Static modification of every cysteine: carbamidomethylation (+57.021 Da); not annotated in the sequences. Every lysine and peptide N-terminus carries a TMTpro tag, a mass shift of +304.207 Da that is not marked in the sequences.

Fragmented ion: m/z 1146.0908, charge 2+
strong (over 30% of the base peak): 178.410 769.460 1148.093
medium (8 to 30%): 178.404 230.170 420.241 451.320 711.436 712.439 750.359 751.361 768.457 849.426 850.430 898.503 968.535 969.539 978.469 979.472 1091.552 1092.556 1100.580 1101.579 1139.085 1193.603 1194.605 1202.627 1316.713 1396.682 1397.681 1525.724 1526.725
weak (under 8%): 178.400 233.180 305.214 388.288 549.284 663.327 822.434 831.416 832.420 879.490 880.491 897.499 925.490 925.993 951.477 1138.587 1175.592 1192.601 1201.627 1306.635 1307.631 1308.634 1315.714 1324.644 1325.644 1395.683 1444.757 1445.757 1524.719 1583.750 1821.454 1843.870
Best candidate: DENSVELTMAEGPYK (very strong, 99%)
PTMs: only the fixed ones
Precursor error: +1.0 ppm
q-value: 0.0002
Protein's organism: Homo sapiens
Precursor neutral mass: 2290.167 Da
Fragment annotation:
| m/z | ion |
|---|---|
| 451.320 | y(1) |
| 711.436 | y(3) |
| 768.457 | y(4) |
| 897.499 | y(5) |
| 968.535 | y(6) |
| 420.241 | b(1) |
| 549.284 | b(2) |
| 663.327 | b(3) |
| 750.359 | b(4) |
| 849.426 | b(5) |
| 978.469 | b(6) |
| 1091.552 | b(7) |
| 1192.601 | b(8) |
| 879.490 | y(5)-H2O |
| 831.416 | b(5)-H2O |
| 305.214 | whole tag |
| 880.491 | y(5)-H2O iso1 |
| 1193.603 | b(8) iso1 |
| 1194.605 | b(8) iso2 |

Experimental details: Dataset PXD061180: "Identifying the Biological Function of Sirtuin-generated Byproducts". Organism(s): Homo sapiens. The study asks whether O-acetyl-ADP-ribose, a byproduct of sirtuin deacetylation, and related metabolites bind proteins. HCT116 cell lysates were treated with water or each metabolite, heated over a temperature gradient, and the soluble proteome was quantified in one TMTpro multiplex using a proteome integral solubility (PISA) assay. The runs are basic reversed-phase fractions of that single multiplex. Recorded for this sample: strain: HCT116; material: cell lysate; extract: soluble fraction after 48-58 °C heat gradient; multiplexed treatments: water control, O-acetyl-ADP-ribose, ADP-ribose, nicotinamide, NAD, AMP (1 mM each). The digest was prepared with trypsin. Spectra from Orbitrap Fusion Lumos, fragmentation method HCD.